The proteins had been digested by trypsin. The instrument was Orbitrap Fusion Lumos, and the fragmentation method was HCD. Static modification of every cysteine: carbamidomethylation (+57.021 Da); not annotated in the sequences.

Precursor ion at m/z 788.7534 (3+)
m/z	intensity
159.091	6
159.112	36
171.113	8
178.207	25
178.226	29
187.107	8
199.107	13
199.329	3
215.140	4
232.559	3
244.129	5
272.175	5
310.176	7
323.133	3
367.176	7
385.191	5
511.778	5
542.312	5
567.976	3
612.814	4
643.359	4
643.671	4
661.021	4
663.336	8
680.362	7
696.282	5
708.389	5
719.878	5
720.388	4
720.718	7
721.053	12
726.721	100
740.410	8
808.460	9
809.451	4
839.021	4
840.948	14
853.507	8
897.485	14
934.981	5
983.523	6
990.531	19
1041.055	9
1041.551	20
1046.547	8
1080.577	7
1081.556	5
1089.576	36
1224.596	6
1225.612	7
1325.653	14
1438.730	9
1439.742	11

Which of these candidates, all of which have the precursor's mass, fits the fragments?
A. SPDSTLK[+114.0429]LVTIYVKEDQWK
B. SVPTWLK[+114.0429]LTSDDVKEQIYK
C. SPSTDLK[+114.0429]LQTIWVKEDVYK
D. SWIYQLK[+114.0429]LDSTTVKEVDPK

Selected: B, SVPTWLK[+114.0429]LTSDDVKEQIYK. Count of matched b and y ions: 0 for A, 16 for B, 1 for C and 0 for D.

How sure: 0.99
Ion assignments:
* 310.18 = y2
* 680.36 = y5
* 808.46 = y6
* 511.78 = y8++
* 1224.60 = y10
* 612.81 = y10++
* 1325.65 = y11
* 663.34 = y11++
* 1438.73 = y12
* 719.88 = y12++
* 840.95 = y13++
* 897.49 = y14++
* 990.53 = y15++
* 1041.06 = y16++
* 1089.58 = y17++
* 726.72 = y17+++
* 187.11 = b2
* 1080.58 = y17-H2O++
* 1439.74 = b12-H2O
* 159.11 = a2
* 171.11 = int. PT-CO
* 199.11 = int. PT
* 215.14 = int. LT
* 542.31 = int. WLK[+114.0429]
* 643.36 = int. TWLK[+114.0429]
* 740.41 = int. PTWLK[+114.0429]
* 159.09 = immonium W
* 1041.55 = y16++ 13C